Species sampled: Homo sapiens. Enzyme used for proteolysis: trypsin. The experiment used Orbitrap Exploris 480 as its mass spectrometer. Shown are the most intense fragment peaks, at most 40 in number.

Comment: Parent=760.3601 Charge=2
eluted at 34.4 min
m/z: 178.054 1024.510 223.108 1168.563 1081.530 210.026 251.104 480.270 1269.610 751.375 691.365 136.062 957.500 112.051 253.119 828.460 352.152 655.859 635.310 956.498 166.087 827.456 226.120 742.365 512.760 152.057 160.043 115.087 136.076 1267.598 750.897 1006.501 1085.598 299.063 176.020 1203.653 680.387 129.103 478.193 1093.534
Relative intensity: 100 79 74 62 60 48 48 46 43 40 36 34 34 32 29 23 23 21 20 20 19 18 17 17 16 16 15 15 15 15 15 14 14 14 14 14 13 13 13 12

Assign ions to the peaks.
166.087: y1 +F
253.119: y2 +S
1024.510: y10
512.760: y10++
1081.530: y11 +G
1168.563: y12 +S
1269.610: y13 +T
635.310: y13++
251.104: b2 +SY
352.152: b3 +T
1006.501: b10
1093.534: b11 +S
1267.598: b13 +SS
478.193: b5-H2O
223.108: a2
136.076: imm Y

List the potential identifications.
SYTSGPGSRISSSSF 99%

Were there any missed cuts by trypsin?
Count: 1. Location: after R9.